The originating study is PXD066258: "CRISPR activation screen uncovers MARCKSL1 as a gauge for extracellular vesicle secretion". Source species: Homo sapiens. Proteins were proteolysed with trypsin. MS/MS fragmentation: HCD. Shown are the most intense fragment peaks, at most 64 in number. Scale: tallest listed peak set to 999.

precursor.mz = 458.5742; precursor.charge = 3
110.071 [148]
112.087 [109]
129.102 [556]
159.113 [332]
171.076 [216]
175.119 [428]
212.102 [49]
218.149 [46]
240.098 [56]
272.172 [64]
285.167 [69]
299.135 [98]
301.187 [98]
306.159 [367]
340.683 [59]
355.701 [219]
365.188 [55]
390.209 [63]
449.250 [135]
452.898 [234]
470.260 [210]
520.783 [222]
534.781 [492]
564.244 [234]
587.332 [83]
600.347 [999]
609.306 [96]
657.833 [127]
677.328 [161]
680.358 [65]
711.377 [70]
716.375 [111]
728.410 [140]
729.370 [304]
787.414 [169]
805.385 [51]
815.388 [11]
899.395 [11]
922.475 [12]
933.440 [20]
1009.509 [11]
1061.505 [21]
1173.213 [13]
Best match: RRQQQLEEMR
Assignment confidence: 99%
Modifications: none
Chemical formula: C54H96N22O18S
Mass error: +1.0 ppm
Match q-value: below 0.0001
Protein match: Afadin (AFDN, P55196)
Measured neutral mass: 1372.701 Da
Fragment matches: 112.087 [immonium R-NH3] | 175.119 [y1+] | 285.167 [b4++] | 306.159 [y2+] | 340.683 [b5-NH3++] | 452.898 [prec-NH3+++] | 470.260 [b7++] | 534.781 [b8++] | 564.244 [y4+] | 609.306 [y9++] | 677.328 [y5+] | 680.358 [b5-NH3+] | 805.385 [y6+] | 933.440 [y7+] | 1061.505 [y8+]